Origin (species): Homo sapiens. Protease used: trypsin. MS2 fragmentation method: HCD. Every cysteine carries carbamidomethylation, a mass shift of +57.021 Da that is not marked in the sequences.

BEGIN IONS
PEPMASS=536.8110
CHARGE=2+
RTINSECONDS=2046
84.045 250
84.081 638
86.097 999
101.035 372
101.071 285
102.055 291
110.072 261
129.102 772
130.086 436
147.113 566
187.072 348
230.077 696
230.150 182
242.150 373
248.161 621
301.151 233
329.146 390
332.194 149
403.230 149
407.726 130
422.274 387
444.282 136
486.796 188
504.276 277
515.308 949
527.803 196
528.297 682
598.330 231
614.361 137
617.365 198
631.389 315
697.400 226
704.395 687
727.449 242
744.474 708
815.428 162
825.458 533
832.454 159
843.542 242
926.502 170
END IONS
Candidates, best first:
1. (+43.01)-GEVLRVQTK - confident
Molecular formula: C45H81N15O15
Monoisotopic mass: 1071.6037 Da
Mass error: +3.5 ppm
Bond coverage: 8 of 8
Species: Homo sapiens
Ion assignments: y1 +K (147.113) | y2 +T (248.161) | y5 +RVQ (631.389) | y6 +L (744.474) | y7 +V (843.542) | y7^2 (422.274) | y8^2 +E (486.796) | b1 +(+43.01)-G (101.035) | b2 +E (230.077) | b3 +V (329.146) | b5 +LR (598.330) | b6 +V (697.400) | b7 +Q (825.458) | b8 +T (926.502) | y1-H2O (129.102) | y1-NH3 (130.086) | y2-H2O (230.150) | y5-NH3 (614.361) | y6-NH3 (727.449) | a3 (301.151) | precursor-H2O^2 (527.803) | precursor-NH3^2 (528.297) | E-H2O immonium (84.045) | K-NH3 immonium (84.081) | L/I immonium (86.097) | Q immonium (101.071) | E immonium (102.055)